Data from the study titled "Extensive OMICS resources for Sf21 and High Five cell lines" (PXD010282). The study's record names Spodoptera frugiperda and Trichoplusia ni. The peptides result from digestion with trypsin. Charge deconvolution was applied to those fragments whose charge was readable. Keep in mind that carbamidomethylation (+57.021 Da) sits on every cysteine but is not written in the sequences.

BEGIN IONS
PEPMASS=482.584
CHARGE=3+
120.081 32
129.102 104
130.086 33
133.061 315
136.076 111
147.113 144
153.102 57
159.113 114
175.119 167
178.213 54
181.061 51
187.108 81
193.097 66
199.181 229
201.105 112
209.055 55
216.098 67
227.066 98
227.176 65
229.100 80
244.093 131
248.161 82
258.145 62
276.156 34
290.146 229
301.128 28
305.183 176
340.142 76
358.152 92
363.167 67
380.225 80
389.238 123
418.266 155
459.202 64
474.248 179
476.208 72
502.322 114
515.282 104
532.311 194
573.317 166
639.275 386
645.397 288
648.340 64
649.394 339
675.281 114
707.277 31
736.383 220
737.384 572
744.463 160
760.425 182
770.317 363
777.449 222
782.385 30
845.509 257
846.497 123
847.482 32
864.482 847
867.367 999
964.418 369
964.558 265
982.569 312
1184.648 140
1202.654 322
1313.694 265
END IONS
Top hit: DQGYHTVLNLGTK, almost certain, 99%
Modifications: none | Molecular formula: C63H100N18O21 | Theoretical neutral mass: 1444.7310 Da | Bond coverage: 11 of 12 | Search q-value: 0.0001
Assigned peaks: 147.11 -> y1 | 248.16 -> y2 | 305.18 -> y3 | 418.27 -> y4 | 532.31 -> y5 | 645.40 -> y6 | 744.46 -> y7 | 845.51 -> y8 | 982.57 -> y9 | 573.32 -> y10++ | 1202.65 -> y11 | 244.09 -> b2 | 129.10 -> y1-H2O | 130.09 -> y1-NH3 | 515.28 -> y5-NH3 | 258.15 -> y5-NH3++ | 964.56 -> y9-H2O | 1184.65 -> y11-H2O | 1313.69 -> y12-NH3 | 227.07 -> b2-NH3 | 216.10 -> a2 | 358.15 -> int(GYH) | 459.20 -> int(GYHT) | 136.08 -> imm. Y